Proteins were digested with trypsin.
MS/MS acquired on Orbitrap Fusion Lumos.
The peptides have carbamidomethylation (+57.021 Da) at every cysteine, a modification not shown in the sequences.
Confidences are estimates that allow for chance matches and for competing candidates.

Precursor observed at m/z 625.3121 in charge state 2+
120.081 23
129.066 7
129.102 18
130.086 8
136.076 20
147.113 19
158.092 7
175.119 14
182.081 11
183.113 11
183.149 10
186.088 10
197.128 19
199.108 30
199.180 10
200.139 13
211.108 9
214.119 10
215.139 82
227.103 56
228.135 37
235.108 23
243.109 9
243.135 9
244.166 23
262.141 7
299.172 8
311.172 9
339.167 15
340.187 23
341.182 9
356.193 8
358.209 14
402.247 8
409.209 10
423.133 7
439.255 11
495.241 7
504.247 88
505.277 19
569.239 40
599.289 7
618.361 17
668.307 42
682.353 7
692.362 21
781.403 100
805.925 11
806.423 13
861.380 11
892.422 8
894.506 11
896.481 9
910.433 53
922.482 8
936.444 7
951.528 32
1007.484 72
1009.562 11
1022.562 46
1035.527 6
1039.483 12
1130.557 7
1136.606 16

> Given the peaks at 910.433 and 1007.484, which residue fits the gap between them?
The residue mass of proline (P) is 97.053, which matches the gap of 97.051.

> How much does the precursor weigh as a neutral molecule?
Evaluating 2 × (m/z − 1.00728) gives 1248.610 Da.

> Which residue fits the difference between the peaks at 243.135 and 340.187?
Gap 97.052: proline (P), residue mass 97.053.

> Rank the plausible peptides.
EIPEIVCFDK (confident)

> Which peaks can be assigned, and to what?
504.247 y8++, 215.139 a2, 1007.484 y8, 227.103 PE internal, 910.433 y7, 668.307 y5, 569.239 y4, 199.108 PE-CO internal, 340.187 b3, 120.081 imm. F, 147.113 y1, 129.102 y1-H2O, 439.255 PEIV internal, 409.209 y3, 243.135 b2, 892.422 y7-H2O, 130.086 y1-NH3, 495.241 y8-H2O++, 423.133 CFD internal, 599.289 PEIVC internal, 262.141 y2

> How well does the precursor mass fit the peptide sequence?
Error +2.9 ppm vs. calculated m/z 625.3103.